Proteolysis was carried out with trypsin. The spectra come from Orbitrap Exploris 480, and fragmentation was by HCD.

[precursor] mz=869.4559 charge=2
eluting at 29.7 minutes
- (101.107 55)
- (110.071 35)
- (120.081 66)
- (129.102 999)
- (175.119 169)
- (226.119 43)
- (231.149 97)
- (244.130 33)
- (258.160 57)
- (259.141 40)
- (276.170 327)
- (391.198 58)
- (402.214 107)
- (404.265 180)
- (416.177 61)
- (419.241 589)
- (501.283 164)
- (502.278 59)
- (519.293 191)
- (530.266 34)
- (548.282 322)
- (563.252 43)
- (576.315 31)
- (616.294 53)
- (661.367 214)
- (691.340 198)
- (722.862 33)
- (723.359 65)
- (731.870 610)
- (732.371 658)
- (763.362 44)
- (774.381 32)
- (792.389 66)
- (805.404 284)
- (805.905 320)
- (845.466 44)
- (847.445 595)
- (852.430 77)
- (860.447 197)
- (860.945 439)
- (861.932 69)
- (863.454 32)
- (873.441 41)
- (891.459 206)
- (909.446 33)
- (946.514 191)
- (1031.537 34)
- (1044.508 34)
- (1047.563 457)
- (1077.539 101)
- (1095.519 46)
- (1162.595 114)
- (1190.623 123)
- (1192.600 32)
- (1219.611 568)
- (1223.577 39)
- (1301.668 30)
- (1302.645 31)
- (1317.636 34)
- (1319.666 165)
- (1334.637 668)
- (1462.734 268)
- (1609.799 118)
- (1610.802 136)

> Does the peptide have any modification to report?
None to report.

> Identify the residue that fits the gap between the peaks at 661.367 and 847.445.
They sit 186.078 apart, and that matches tryptophan (W) (residue mass 186.079).

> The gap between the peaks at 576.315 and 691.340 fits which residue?
The residue mass of aspartate (D) is 115.027, which matches the gap of 115.025.

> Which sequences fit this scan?
KFKDGDTVWIEPFR, probability 99%

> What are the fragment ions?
{"101.11": "a1", "120.08": "imm. F", "175.12": "y1", "244.13": "KD internal", "258.16": "b2-H2O", "259.14": "b2-NH3", "276.17": "b2", "391.20": "FKD internal", "402.21": "y3-NH3", "404.27": "b3", "416.18": "KDGD internal", "419.24": "y3", "501.28": "b4-H2O", "519.29": "b4", "548.28": "y4", "576.32": "b5", "661.37": "y5", "691.34": "b6", "722.86": "y12-H2O^2", "723.36": "y12-NH3^2", "731.87": "y12^2", "732.37": "y12^2+i", "774.38": "b7-H2O", "792.39": "b7", "805.40": "y13^2", "805.91": "y13^2+i", "847.45": "y6", "860.45": "precursor-H2O^2", "860.95": "precursor-NH3^2", "873.44": "b8-H2O", "891.46": "b8", "946.51": "y7", "1047.56": "y8", "1077.54": "b9", "1162.60": "y9", "1190.62": "b10", "1219.61": "y10", "1302.65": "b11-NH3", "1319.67": "b11", "1334.64": "y11", "1462.73": "y12", "1609.80": "y13", "1610.80": "y13+i"}

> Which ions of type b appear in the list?
b2, b3, b4, b5, b6, b7, b8, b9, b10 and b11.

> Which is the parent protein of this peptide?
4Fe-4S ferredoxin iron-sulfur binding domain protein (Amuc_0984, B2UQS8), residues 94 to 107.